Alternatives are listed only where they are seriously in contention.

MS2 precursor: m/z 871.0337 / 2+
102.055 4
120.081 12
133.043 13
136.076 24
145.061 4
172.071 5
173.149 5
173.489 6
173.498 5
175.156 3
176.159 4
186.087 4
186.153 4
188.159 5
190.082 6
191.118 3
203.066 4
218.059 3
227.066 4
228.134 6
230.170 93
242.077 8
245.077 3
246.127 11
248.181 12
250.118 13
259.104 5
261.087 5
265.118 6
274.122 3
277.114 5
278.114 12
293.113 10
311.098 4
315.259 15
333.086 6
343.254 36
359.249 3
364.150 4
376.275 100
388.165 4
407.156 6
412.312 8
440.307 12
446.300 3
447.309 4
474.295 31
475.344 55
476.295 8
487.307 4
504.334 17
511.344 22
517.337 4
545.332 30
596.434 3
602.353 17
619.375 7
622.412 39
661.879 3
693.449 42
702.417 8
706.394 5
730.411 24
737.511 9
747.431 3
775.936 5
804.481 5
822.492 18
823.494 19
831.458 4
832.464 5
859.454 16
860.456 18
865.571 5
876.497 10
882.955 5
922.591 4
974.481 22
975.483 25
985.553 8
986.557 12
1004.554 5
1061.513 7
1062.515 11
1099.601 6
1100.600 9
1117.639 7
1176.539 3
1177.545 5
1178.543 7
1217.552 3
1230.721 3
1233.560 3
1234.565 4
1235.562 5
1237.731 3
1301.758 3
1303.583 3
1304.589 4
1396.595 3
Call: [+229.1629]-PIAILQGLSDQK[+229.1629]
ID confidence: 0.99
PTMs: a TMT 6/10/11-plex tag on the N-terminus and a TMT 6/10/11-plex tag on K12
Molecular formula: C73[13C]8H139N17[15N]2O22
Theoretical neutral mass: 1740.0551 Da
Matched intensity: 28%
Cleavages seen: 9 of 11
Stretches of unproven order: P1-I2, S9-D10
Assigned peaks: 376.275 (y1+), 504.334 (y2+), 706.394 (y4+), 876.497 (y6+), 1004.554 (y7+), 1117.639 (y8+), 1230.721 (y9+), 1301.758 (y10+), 440.307 (b2+), 511.344 (b3+), 737.511 (b5+), 865.571 (b6+), 922.591 (b7+), 1237.731 (b10+), 359.249 (y1-NH3+), 487.307 (y2-NH3+), 412.312 (a2+), 230.170 (whole tag)

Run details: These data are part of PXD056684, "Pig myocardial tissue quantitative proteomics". The sample was sourced from Sus scrofa domesticus. The sample: strain: Large White; material: myocardial tissue. Digestion protease: trypsin. The instrument in this experiment was Orbitrap Fusion; ions were fragmented by HCD.